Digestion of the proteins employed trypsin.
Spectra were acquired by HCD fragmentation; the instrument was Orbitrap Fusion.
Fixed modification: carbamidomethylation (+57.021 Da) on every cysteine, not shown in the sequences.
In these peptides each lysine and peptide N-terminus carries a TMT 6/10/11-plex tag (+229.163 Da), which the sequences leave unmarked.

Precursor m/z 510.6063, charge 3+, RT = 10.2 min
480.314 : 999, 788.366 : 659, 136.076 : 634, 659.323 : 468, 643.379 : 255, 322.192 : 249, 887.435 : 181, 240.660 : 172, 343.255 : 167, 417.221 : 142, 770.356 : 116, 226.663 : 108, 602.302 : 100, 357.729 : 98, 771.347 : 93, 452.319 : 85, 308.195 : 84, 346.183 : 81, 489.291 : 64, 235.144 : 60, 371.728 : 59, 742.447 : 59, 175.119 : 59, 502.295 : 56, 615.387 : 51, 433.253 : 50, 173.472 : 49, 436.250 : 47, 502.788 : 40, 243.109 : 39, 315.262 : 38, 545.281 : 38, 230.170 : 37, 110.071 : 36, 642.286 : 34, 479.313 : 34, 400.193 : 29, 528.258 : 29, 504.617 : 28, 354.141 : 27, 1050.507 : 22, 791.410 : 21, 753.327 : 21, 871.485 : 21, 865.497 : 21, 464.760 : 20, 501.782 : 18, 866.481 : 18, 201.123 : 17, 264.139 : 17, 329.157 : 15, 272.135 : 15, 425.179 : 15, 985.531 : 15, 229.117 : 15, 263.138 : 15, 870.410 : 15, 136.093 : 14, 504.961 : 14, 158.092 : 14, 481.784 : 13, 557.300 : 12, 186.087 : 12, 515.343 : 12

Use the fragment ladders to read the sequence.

Precursor at m/z 510.6063 and 3+, hence neutral mass 1528.797 Da.

y series, C-terminal end first, starting from the mass of water plus a proton (19.018):
y1 175.119: +156.101 = R
y3 346.183: +171.064 = maybe G + N; order not shown
y4 417.221: +71.038 = A
y5 545.281: +128.060 = Q
y6 602.302: +57.021 = G
y7 659.323: +57.021 = G
y8 788.366: +129.043 = E
y9 887.435: +99.069 = V
y10 1050.507: +163.072 = Y
Subtracting the last y ion from MH+: 479.30 = maybe H + L/I, after taking off the terminal +229.16; order not shown

b ladder, starting at 1.007 for a proton, read from the N-terminus:
b1 343.255: +342.248 = L/I with the terminal +229.16
b2 480.314: +137.059 = H
b3 643.379: +163.065 = Y
b4 742.447: +99.068 = V
b5 871.485: +129.038 = E
b? 985.531: +114.046 = maybe N, or G + G

Sequence with mass gaps: LHYVEGGQA{171.064}R. Leu and Ile weigh the same, so both are written L.

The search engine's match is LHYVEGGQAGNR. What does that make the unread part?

171.064 = GN (calculated 171.064)
Whole peptide: calculated 1528.795 Da, measured 1528.797.

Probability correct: 99%
Ion assignments:
b2 480.314
y8 788.366
imm Y 136.076
y7 659.323
b3 643.379
b3++ 322.192
y9 887.435
b2++ 240.660
b1 343.255
y4 417.221
y8-H2O 770.356
y6 602.302
y8-NH3 771.347
a2 452.319
y3 346.183
internal YV-CO 235.144
b4++ 371.728
b4 742.447
y1 175.119
a3 615.387
b5++ 436.250
internal GGQ 243.109
a1 315.262
y5 545.281
tag ion 230.170
imm H 110.071
y4-NH3 400.193
y5-NH3 528.258
y10 1050.507
b5 871.485
b6++ 464.760
internal VE-CO 201.123
y3-NH3 329.157
y2-NH3 272.135
b7 985.531
internal VE 229.117
internal YV 263.138
y9-NH3 870.410
y1-NH3 158.092
b8++ 557.300
internal GQ 186.087